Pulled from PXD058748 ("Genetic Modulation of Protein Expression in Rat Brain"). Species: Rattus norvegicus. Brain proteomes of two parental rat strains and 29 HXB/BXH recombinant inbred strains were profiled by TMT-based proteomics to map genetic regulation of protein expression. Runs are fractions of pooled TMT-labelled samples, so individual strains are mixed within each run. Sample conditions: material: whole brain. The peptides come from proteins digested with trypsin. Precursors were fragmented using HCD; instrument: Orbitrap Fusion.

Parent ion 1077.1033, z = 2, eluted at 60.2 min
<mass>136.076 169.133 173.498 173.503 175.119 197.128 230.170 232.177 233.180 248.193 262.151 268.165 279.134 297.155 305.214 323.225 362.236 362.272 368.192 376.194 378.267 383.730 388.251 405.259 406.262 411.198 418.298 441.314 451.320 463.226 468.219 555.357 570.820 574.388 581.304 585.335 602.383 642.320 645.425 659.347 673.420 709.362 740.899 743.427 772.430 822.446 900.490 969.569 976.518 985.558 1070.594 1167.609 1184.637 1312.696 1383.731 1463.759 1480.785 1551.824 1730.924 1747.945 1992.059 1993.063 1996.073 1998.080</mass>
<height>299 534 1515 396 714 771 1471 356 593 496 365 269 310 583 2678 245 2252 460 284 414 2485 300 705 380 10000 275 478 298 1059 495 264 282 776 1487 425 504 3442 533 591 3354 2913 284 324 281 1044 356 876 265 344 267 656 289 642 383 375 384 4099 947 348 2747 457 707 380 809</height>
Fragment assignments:
175.119  y(1) +R
262.151  y(2) +S
376.194  y(3) +N
463.226  y(4) +S
659.347  y(6) +PV
772.430  y(7) +L
900.490  y(8) +Q
1070.594  y(10) +GI
1184.637  y(11) +N
1312.696  y(12) +Q
1383.731  y(13) +A
1480.785  y(14) +P
740.899  y(14)++
1551.824  y(15) +A
1747.945  y(17) +PV
406.262  b(1) +[TMTpro]-T
602.383  b(3) +PV
673.420  b(4) +A
969.569  b(7) +PAQ
642.320  y(6)-NH3
1167.609  y(11)-NH3
1463.759  y(14)-NH3
1730.924  y(17)-NH3
378.267  a(1)
574.388  a(3)
645.425  a(4)
169.133  int PV-CO
197.128  int PV
268.165  int PVA
297.155  int PAQ
368.192  int APAQ
411.198  int PAQN
468.219  int PAQNG
581.304  int PAQNGI
305.214  intact tag
Call: [TMTpro]-TPVAPAQNGIQLPVSNSR, 99%
Mods: a TMTpro tag on the N-terminus
Elemental formula: C87[13C]7H158N26[15N]2O29
Theoretical neutral mass: 2152.1925 Da
Error: -0.2 ppm
Bonds covered: 14 of 17
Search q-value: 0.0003
From protein: Tubulin--tyrosine ligase (Ttl, Q9QXJ0)
Residues: 107-124
Precursor neutral mass: 2152.192 Da